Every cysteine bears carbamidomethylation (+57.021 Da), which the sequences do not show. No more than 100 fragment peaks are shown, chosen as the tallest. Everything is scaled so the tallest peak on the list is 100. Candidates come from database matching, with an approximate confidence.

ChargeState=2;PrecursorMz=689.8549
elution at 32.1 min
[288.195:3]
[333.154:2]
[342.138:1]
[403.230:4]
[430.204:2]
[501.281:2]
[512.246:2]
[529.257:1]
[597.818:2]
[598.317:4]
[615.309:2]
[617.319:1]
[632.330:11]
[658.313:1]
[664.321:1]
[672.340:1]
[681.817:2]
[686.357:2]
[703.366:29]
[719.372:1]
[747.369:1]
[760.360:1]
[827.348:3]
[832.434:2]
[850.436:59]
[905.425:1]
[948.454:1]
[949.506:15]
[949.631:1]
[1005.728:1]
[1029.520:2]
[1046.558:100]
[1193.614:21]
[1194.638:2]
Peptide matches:
- ANFPVFATQDLR, very high
Molecular formula: C63H95N17O18; Monoisotopic mass: 1377.7041 Da; Mass error: -6.4 ppm; Share of listed intensity explained: 89%; Bonds covered: 8 of 11; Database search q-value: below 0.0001; From protein: Negative regulator of the PHO system (PDIGIT_LOCUS10872, A0A9W4UN80); Location: 244-255; Stretches of unproven order: A1-N2, T8-Q9, L11-R12
Fragment annotation: 288.20 = y2, 333.15 = b3, 403.23 = y3, 430.20 = b4, 512.25 = b5-NH3, 615.31 = y5-NH3, 632.33 = y5, 703.37 = y6, 747.37 = b7, 832.43 = y7-H2O, 850.44 = y7, 949.51 = y8, 1029.52 = y9-NH3, 1046.56 = y9, 1193.61 = y10

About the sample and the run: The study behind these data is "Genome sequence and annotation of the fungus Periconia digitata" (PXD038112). The biological source of the sample is Periconia digitata. Mycelium ground in liquid nitrogen, sequential Tris/NaCl/urea/guanidine extraction, reduction, alkylation, trypsin digestion, C18 cleanup; nanoUHPLC timsTOF Pro PASEF DDA, Aurora C18 column, 57 min gradient. Conditions of this sample: strain: Y3 (CNCM I-4278); material: mycelium. enzyme=trypsin. Mass spectrometer used: timsTOF Pro.